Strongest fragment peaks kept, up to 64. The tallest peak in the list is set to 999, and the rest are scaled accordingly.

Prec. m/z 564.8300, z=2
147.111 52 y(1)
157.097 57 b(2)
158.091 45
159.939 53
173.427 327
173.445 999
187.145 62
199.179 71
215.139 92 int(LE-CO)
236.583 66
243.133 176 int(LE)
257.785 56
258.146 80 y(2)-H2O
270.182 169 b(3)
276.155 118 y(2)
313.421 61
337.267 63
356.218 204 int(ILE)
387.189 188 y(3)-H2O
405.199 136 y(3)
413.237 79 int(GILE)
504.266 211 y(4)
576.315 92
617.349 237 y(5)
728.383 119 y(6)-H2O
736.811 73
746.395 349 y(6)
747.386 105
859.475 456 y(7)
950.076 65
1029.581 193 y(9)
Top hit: VGILELVEEK (0.99)
Calculated mass: 1127.6438 Da
Intensity explained: 58%
Source protein: Transcriptional regulator, ArsR family (CD630_05590, Q189A5)
Position in protein: 59-68
Organism: Clostridioides difficile
Observed mass: 1127.645 Da

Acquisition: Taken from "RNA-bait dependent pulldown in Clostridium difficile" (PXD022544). Sample from Clostridioides difficile 630. The sample: strain: 630; material: cell lysate; extract: RNA-bait pull-down eluate (streptavidin beads). Cleaved with trypsin. The fragmentation method was HCD, and the measurements were made on Orbitrap Fusion.